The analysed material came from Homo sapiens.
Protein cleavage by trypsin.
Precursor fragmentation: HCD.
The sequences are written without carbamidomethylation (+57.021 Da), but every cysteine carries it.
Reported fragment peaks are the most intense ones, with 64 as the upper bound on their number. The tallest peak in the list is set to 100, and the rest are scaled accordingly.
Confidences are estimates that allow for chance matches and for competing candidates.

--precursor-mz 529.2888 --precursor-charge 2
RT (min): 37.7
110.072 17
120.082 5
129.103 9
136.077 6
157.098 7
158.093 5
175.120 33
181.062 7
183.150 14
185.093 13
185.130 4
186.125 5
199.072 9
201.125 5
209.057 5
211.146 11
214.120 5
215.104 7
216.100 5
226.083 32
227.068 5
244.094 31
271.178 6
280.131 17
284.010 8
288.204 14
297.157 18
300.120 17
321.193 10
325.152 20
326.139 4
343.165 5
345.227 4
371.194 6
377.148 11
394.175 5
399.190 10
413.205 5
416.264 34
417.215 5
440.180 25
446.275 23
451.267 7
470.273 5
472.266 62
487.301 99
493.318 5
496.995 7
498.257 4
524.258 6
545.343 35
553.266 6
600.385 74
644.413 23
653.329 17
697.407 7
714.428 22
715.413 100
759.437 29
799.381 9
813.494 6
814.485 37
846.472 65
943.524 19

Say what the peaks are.
175.120 y1; 288.204 y2; 416.264 y3; 487.301 y4; 600.385 y5; 715.413 y6; 814.485 y7; 244.094 b2; 343.165 b3; 158.093 y1-NH3; 271.178 y2-NH3; 470.273 y4-NH3; 226.083 b2-H2O; 227.068 b2-NH3; 325.152 b3-H2O; 326.139 b3-NH3; 440.180 b4-H2O; 553.266 b5-H2O; 216.100 a2; 185.130 LA internal; 186.125 NV-CO internal; 214.120 NV internal; 215.104 VN(deam) internal

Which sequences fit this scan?
ENVN(deam)LAQIR, 99%